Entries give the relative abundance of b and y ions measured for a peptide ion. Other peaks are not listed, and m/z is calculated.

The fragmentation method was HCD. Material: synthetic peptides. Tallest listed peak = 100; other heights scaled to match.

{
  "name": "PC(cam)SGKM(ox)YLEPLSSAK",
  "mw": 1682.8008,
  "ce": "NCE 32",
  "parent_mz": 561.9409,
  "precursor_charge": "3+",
  "peak_list": [[147.113,33,"y1"],[218.150,7,"y2"],[258.091,25,"b2"],[301.679,18,"y6 2+"],[305.182,12,"y3"],[339.141,5,"b6 2+"],[345.123,4,"b3"],[392.214,17,"y4"],[420.673,16,"b7 2+"],[477.215,13,"b8 2+"],[505.298,7,"y5"],[530.239,24,"b5"],[541.736,11,"b9 2+"],[602.351,100,"y6"],[670.350,4,"y12 2+"],[713.866,14,"y13 2+"],[731.393,39,"y7"],[793.881,19,"y14 2+"],[844.477,16,"y8"],[1007.541,11,"y9"]]
}

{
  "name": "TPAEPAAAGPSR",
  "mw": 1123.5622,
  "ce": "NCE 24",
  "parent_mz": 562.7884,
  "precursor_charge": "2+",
  "peak_list": [[175.119,1,"y1"],[199.108,11,"b2"],[270.145,13,"b3"],[359.204,2,"y3"],[363.698,20,"y8 2+"],[399.187,87,"b4"],[416.225,9,"y4"],[428.220,2,"y9 2+"],[463.738,4,"y10 2+"],[487.262,8,"y5"],[496.240,2,"b5"],[512.265,38,"y11 2+"],[558.299,7,"y6"],[567.277,3,"b6"],[629.337,3,"y7"],[638.314,3,"b7"],[709.352,4,"b8"],[726.389,100,"y8"],[855.432,9,"y9"],[926.469,11,"y10"],[1023.522,1,"y11"]]
}

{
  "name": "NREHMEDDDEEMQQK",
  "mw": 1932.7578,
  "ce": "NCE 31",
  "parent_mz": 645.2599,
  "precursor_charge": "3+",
  "peak_list": [[147.113,17,"y1"],[269.130,37,"b4 2+"],[271.151,5,"b2"],[275.171,15,"y2"],[334.650,18,"b5 2+"],[399.172,40,"b6 2+"],[400.194,10,"b3"],[403.230,8,"y3"],[456.685,34,"b7 2+"],[514.199,27,"b8 2+"],[534.270,21,"y4"],[537.253,100,"b4"],[571.712,47,"b9 2+"],[636.233,34,"b10 2+"],[663.313,18,"y5"],[668.293,17,"b5"],[700.755,62,"b11 2+"],[766.275,10,"b12 2+"],[767.793,1,"y12 2+"],[792.356,15,"y6"],[797.336,7,"b6"],[830.304,7,"b13 2+"],[894.333,2,"b14 2+"],[907.383,15,"y7"],[912.363,5,"b7"],[1022.410,11,"y8"],[1027.390,4,"b8"],[1137.436,17,"y9"],[1142.417,5,"b9"],[1266.479,12,"y10"],[1271.459,2,"b10"],[1397.520,2,"y11"],[1400.502,4,"b11"],[1531.542,2,"b12"]]
}

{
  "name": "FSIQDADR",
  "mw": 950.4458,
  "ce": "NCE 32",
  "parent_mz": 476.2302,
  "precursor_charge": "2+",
  "peak_list": [[175.119,36,"y1"],[235.108,34,"b2"],[290.146,4,"y2"],[302.638,3,"y5 2+"],[348.192,2,"b3"],[359.180,7,"y6 2+"],[361.183,34,"y3"],[476.210,64,"y4"],[604.269,100,"y5"],[717.353,69,"y6"],[804.385,71,"y7"]]
}

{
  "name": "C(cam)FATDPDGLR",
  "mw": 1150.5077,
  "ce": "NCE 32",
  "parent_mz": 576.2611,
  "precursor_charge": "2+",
  "peak_list": [[175.119,31,"y1"],[308.106,19,"b2"],[345.224,27,"y3"],[379.143,29,"b3"],[557.304,100,"y5"],[672.331,9,"y6"],[773.379,26,"y7"],[844.416,51,"y8"]]
}

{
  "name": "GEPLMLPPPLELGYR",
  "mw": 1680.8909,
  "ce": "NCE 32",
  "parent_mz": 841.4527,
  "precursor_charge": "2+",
  "peak_list": [[175.119,1,"y1"],[187.071,1,"b2"],[284.124,5,"b3"],[397.208,4,"b4"],[424.237,1,"y7 2+"],[472.764,5,"y8 2+"],[508.288,2,"y4"],[521.290,9,"y9 2+"],[528.249,8,"b5"],[641.333,6,"b6"],[847.467,4,"y7"],[944.520,8,"y8"],[1041.573,100,"y9"],[1154.657,15,"y10"],[1285.697,6,"y11"],[1398.781,1,"y12"],[1495.834,1,"y13"],[1624.877,1,"y14"]]
}

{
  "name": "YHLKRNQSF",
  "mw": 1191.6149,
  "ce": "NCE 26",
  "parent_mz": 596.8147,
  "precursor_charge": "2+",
  "peak_list": [[301.130,78,"b2"],[414.214,25,"b3"],[470.759,18,"b7 2+"],[514.275,39,"b8 2+"],[515.283,48,"y8 2+"],[651.321,11,"y5"],[779.416,40,"y6"],[892.500,100,"y7"]]
}